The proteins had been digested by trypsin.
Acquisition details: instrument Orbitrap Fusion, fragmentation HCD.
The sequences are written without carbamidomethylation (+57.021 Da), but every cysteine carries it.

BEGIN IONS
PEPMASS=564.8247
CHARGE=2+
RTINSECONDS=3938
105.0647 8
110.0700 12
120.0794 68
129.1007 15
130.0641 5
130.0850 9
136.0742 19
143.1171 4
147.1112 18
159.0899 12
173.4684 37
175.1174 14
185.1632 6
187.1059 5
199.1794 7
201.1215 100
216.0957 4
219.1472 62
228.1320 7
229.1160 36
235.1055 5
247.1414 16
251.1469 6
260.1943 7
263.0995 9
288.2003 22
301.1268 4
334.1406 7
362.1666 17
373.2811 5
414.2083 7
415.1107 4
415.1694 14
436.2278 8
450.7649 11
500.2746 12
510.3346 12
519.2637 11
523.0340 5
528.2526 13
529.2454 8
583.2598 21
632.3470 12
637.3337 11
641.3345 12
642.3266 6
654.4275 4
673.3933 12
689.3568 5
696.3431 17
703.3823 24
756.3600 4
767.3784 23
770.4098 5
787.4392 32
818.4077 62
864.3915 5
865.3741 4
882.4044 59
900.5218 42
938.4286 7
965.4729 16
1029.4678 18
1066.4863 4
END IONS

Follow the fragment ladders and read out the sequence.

A precursor at m/z 564.8247 with charge 2+ means a neutral mass of 1127.635 Da.

y ions read from the C-terminal end; the starting point is water plus a proton (19.018):
y1 147.1112: +128.0934 = K
y2 260.1943: +113.0831 = L/I
y3 373.2811: +113.0868 = L/I
y4 510.3346: +137.0535 = H
y5 673.3933: +163.0587 = Y
y6 787.4392: +114.0459 = N
y7 900.5218: +113.0826 = L/I
Mass difference, last y ion to MH+: 228.12 = a gap that could be D + L/I, or E + V

b series (read from the N-terminus; start 1.007, a proton):
b2 229.1160: +228.1087 = a gap that could be D + L/I, or E + V, or M + P
b 756.3600: +527.2440 = a stretch of undetermined residues
Delta (MH+ - H2O - last b): 354.27 = a stretch of undetermined residues

Putting the steps together: <gap 228.1087>LNYHLLK. This is not a full sequence. Leu and Ile weigh the same, so both are written L.

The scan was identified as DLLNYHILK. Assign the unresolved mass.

DL accounts for the 228.1087 gap (calc. 228.111).
Calculated mass 1127.634 Da; observed 1127.635 Da.

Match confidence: 0.99
Ion assignments: 201.12 -> a(2), 900.52 -> y(7), 229.12 -> b(2), 787.44 -> y(6), 136.07 -> imm. Y, 147.11 -> y(1), 129.10 -> y(1)-18, 415.17 -> int(NYH), 528.25 -> int(LNYH), 510.33 -> y(4), 673.39 -> y(5), 110.07 -> imm. H, 450.76 -> y(7)^2, 130.09 -> y(1)-17, 414.21 -> int(YHI), 260.19 -> y(2), 770.41 -> y(6)-17, 373.28 -> y(3), 756.36 -> b(6)
Probable co-eluting peptide: VFDAIM(ox)NFR/2 at m/z 564.78, with 175.12 -> y(1), 247.14 -> b(2), 362.17 -> b(3), 436.23 -> y(3), 583.26 -> y(4), 696.34 -> y(5), 767.38 -> y(6), 882.40 -> y(7), 1029.47 -> y(8)